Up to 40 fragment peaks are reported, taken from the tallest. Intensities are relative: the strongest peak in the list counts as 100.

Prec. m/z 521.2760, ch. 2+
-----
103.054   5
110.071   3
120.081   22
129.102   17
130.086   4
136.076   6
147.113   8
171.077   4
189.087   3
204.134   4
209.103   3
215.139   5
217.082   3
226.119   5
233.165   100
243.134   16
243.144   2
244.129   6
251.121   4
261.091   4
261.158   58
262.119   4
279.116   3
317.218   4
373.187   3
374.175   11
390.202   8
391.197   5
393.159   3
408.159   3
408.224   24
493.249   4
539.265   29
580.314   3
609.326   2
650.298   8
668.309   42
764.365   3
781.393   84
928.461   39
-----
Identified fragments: imm. F 120.081; y1-H2O 129.102; y1-NH3 130.086; y1 147.113; internal IE-CO 215.139; a2 233.165; internal IE 243.134; y2-H2O 243.144; y2-NH3 244.129; internal MF-CO 251.121; internal EM 261.091; b2 261.158; internal FN 262.119; internal MF 279.116; internal IEM 374.175; internal FIE 390.202; y6(2+) 391.197; internal MFN 393.159; internal EMF 408.159; y3 408.224; y4 539.265; y5-H2O 650.298; y5 668.309; y6-NH3 764.365; b6 781.393; y7 928.461
Top candidate: IFIEMFNK (confidence 99%)
PTMs: none; Chemical formula: C50H76N10O12S; Error: +0.9 ppm; Bonds covered: 7 of 7; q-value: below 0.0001; Stretches of unproven order: none

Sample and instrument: Species in the dataset: Sulfurospirillum multivorans and Sulfurospirillum cavolei NBRC 109482. Sample details: material: cells; extract: crude extract, short SDS gel cleanup. The proteins were cleaved with trypsin. Note that the data were acquired on Orbitrap Fusion with HCD fragmentation.